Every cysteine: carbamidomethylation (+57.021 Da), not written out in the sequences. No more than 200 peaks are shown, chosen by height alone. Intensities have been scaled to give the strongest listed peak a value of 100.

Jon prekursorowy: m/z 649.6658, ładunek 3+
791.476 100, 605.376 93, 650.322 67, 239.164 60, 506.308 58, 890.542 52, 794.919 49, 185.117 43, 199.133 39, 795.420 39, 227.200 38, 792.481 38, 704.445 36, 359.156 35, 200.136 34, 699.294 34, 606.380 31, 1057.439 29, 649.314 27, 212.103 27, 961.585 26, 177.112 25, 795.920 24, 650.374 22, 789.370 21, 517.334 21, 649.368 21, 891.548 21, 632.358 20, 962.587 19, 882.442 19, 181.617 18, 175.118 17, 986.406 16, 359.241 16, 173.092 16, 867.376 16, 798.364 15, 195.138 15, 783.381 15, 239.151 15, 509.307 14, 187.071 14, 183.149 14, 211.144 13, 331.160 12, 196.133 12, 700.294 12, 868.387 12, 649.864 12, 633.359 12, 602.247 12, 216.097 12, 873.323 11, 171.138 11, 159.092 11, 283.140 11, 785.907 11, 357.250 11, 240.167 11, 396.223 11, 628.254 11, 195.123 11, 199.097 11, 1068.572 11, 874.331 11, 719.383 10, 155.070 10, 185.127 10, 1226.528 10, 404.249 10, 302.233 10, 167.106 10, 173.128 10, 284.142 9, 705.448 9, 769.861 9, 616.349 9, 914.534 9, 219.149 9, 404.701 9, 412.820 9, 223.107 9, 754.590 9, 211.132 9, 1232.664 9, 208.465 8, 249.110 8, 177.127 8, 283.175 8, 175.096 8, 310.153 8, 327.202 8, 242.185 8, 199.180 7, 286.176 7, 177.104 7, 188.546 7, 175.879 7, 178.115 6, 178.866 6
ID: ATGEPPCCLAVSVVFALR
Confidence: 99%
Modified residues: only the fixed ones; Molecular formula: C85H139N23O25S2; Monoisotopic mass: 1945.9754 Da; Matched intensity: 45%; Bonds covered: 11 of 17; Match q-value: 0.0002
Peak assignments:
mz,ion
173.09,b2
175.12,y1
212.10,b3-H2O
286.18,VSV internal
331.16,a4
359.16,b4
359.24,y3
506.31,y4
605.38,y5
606.38,y5 isotope
628.25,PPCCL internal
699.29,PPCCLA internal
700.29,PPCCLA internal isotope
704.45,y6
705.45,y6 isotope
785.91,y14-H2O++
791.48,y7
792.48,y7 isotope
794.92,y14++
795.42,y14++ isotope
795.92,y14++ 2nd isotope
873.32,b8
874.33,b8 isotope
890.54,y8
891.55,y8 isotope
961.59,y9
962.59,y9 isotope
986.41,b9
1057.44,b10

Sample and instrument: Derived from Drosophila melanogaster. Conditions of this sample: material: ovary; extract: streptavidin-enriched biotinylated peptides. For digestion, trypsin was used. Fragmentation was carried out by HCD, with Orbitrap Eclipse as the instrument.